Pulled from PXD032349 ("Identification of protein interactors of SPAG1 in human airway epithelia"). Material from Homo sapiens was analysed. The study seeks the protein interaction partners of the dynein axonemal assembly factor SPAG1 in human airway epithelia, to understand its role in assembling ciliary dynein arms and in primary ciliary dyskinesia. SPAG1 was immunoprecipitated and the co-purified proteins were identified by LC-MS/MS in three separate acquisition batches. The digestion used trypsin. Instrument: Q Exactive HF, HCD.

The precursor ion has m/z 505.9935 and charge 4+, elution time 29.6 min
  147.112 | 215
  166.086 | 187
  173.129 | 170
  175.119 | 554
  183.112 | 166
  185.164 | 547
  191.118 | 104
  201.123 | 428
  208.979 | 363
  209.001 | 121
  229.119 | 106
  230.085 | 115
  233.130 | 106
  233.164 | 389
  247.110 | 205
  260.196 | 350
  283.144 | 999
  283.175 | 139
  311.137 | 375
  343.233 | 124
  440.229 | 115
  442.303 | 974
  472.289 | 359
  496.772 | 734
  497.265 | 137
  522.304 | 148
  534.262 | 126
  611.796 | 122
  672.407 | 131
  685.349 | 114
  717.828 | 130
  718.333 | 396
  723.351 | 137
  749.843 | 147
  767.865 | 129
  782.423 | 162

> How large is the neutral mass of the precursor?
Neutral mass: 2019.945 Da; formula: (m/z − 1.00728) × 4.

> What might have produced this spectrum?
YFLVEM(ox)DDLRPENHAR
Probability: 99%

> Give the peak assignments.
175.12: y1, 283.14: a2, 311.14: b2, 440.23: y7²⁺, 496.77: y8²⁺, 497.27: y4, 611.80: y10²⁺, 723.35: y6, 749.84: y12²⁺

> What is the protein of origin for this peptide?
Scm-like with four MBT domains protein 1 (SFMBT1, Q9UHJ3), residues 305 to 320.

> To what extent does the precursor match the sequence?
Compared with the calculated m/z (505.9941), the error amounts to -1.2 ppm.

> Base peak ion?
m/z 283.144, ion a2, the first 2 residues (YF), charge 1+, minus CO.

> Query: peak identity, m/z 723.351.
Identity of m/z 723.351: y6 - the last 6 residues (PENHAR), charge 1+.